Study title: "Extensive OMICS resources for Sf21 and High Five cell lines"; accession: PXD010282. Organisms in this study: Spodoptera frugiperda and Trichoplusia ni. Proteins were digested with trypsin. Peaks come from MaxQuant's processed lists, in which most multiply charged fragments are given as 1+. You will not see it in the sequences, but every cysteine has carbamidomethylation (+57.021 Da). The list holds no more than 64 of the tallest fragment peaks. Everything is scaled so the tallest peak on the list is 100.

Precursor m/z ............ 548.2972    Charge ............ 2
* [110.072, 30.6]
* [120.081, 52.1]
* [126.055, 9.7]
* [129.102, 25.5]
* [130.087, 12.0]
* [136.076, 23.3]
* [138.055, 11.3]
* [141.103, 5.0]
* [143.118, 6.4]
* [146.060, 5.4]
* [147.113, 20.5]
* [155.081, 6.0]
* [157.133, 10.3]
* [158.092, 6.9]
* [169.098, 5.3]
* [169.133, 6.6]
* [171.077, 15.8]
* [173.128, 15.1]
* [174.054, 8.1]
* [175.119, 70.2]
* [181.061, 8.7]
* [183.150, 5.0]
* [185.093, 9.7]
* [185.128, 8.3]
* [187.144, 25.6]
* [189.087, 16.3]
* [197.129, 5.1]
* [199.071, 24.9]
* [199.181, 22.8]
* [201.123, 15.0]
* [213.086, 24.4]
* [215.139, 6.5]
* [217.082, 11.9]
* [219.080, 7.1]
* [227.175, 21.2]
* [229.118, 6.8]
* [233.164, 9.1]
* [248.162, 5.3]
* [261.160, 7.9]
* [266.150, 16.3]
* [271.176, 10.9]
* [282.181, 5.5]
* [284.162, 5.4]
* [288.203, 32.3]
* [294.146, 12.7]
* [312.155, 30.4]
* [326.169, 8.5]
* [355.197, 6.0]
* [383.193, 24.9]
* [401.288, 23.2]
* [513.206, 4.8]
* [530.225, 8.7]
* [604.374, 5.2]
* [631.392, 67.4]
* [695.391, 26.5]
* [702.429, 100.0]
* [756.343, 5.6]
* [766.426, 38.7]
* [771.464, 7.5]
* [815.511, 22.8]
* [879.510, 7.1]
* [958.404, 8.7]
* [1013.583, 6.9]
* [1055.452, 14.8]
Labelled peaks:
y1 +R: 175.119
y2 +I: 288.203
y3 +L: 401.288
y5 +M[Oxidation]F: 695.391
y6 +A: 766.426
y7 +L: 879.510
b2 +ES: 217.082
y1-17: 158.092
y2-17: 271.176
y5-64: 631.392
y6-64: 702.429
y7-64: 815.511
b2-18: 199.071
b3-18: 312.155
b4-18: 383.193
b5-18: 530.225
a2: 189.087
imm. F: 120.081
Best match: ESLAM[Oxidation]FLIR (99%)
Mods: oxidation on M5
Elemental formula: C49H82N12O14S
Monoisotopic mass: 1094.5794 Da
Precursor error: +0.4 ppm
Explained intensity: 53%
Stretches of unproven order: E1-S2, M5-F6